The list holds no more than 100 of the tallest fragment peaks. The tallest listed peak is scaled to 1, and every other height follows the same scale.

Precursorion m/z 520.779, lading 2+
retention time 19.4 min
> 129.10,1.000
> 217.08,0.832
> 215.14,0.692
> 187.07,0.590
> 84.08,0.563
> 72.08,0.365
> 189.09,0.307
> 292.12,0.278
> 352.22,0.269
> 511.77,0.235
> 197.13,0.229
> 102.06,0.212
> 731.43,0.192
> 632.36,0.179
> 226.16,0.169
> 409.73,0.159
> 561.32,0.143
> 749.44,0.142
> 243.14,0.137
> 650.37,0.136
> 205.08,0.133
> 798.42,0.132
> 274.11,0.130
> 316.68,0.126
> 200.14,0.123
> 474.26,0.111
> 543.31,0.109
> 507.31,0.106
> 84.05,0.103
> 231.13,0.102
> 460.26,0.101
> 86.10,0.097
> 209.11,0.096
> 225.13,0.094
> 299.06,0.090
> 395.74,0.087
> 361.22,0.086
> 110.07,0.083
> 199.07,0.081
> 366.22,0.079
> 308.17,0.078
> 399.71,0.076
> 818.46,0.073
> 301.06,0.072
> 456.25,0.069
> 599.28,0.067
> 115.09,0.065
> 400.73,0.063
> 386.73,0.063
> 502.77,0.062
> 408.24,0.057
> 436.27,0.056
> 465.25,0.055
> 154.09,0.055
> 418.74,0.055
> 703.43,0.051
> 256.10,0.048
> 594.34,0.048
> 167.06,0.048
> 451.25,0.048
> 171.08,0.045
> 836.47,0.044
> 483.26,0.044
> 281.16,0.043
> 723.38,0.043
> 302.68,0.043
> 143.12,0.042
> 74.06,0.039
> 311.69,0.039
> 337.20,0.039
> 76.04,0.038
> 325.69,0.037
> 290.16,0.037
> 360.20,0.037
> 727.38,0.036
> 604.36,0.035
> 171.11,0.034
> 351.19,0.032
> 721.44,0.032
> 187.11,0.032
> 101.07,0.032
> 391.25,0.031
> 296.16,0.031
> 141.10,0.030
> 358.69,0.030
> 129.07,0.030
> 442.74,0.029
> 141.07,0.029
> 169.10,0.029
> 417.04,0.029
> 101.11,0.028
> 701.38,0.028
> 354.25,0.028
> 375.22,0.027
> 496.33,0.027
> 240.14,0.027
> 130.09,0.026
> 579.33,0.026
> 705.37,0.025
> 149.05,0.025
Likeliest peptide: ELAKHAVSEG (0.99)
Mods: none
Elemental formula: C44H73N13O16
Theoretical neutral mass: 1039.5298 Da
Matched intensity: 67%
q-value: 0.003
Order not shown by the fragments: none
Ion assignments: 72.08 = imm V | 76.04 = y1 | 84.05 = imm E-H2O | 84.08 = imm K-NH3 | 86.10 = imm L/I | 101.11 = imm K | 102.06 = a1 | 110.07 = imm H | 143.12 = int. AV-CO | 169.10 = int. VS-H2O | 171.11 = int. AV | 187.07 = y2-H2O | 187.11 = int. VS | 189.09 = int. SE-CO | 199.07 = int. SE-H2O | 200.14 = int. AK | 205.08 = y2 | 209.11 = int. HA | 215.14 = a2 | 217.08 = int. SE | 225.13 = b2-H2O | 243.14 = b2 | 274.11 = y3-H2O | 281.16 = b5-H2O^2+ | 292.12 = y3 | 296.16 = b3-H2O | 308.17 = int. HAV | 316.68 = b6-H2O^2+ | 325.69 = b6^2+ | 337.20 = int. AKH | 366.22 = b7-H2O^2+ | 375.22 = b7^2+ | 399.71 = y8^2+ | 408.24 = int. AKHA | 409.73 = b8-H2O^2+ | 418.74 = b8^2+ | 436.27 = int. KHAV | 456.25 = y9^2+ | 474.26 = b9-H2O^2+ | 483.26 = b9^2+ | 511.77 = p-H2O^2+ | 561.32 = b5-H2O | 579.33 = b5 | 599.28 = y6 | 632.36 = b6-H2O | 650.37 = b6 | 721.44 = a7 | 727.38 = y7 | 731.43 = b7-H2O | 749.44 = b7 | 798.42 = y8 | 818.46 = b8-H2O | 836.47 = b8

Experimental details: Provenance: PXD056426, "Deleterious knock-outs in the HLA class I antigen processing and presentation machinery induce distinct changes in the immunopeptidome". Sample from Homo sapiens. The study examines how knocking out single genes of the HLA class I antigen processing and presentation machinery (B2M, TAP1, TAP2, TAPBP, IRF2, PDIA3, ERAP1, GANAB, SPPL3, CANX, CALR) in isogenic HAP1 cells changes the presented immunopeptidome compared with wild type cells. Three biological replicates per clone were immunoprecipitated for HLA-I peptides and measured by DDA and DIA, alongside shotgun proteomics. The sample: strain: HAP1; material: cultured cells; extract: HLA class I immunopeptides (W6/32 immunoprecipitation). Which protease was used? None; the peptides were measured undigested. Precursors were fragmented using HCD; instrument: Q Exactive HF.